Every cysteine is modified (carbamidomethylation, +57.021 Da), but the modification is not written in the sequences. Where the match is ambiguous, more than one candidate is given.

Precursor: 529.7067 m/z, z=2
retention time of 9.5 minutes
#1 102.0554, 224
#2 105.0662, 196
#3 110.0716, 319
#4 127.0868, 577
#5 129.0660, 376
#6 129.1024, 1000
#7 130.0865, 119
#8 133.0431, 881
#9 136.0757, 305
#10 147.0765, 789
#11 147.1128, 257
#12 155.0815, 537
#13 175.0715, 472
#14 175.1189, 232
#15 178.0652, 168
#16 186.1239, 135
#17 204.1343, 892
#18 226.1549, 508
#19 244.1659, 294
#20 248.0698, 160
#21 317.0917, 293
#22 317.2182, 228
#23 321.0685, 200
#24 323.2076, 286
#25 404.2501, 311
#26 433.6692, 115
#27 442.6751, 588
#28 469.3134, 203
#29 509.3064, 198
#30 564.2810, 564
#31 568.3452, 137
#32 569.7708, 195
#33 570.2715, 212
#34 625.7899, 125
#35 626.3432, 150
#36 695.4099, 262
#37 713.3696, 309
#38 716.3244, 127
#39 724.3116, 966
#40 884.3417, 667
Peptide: SSCCCSLGK (prob. 0.99)
Modified residues: only the fixed ones; Calculated mass: 1057.3991 Da; Precursor mass error: -0.2 ppm; Backbone bonds with an ion: 7 of 8; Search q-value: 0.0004; Organism: Homo sapiens; Observed mass: 1057.399 Da; Order taken from the database: none
Fragment assignments:
129.1024,y1-H2O
724.3116,y6
204.1343,y2
133.0431,imm C(cam)
147.0765,a2
884.3417,y7
442.6751,y7++
564.2810,y5
175.0715,b2
404.2501,y4
317.0917,b3-H2O
147.1128,y1
317.2182,y3
321.0685,internal CC
248.0698,internal SC
186.1239,y2-H2O
130.0865,y1-NH3
433.6692,y7-H2O++

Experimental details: Taxon: Homo sapiens. Conditions of this sample: treatment: control IgG immunoprecipitation; extract: immunoprecipitate. Proteins were proteolysed with trypsin. Instrument and fragmentation method: LTQ Orbitrap Elite, HCD.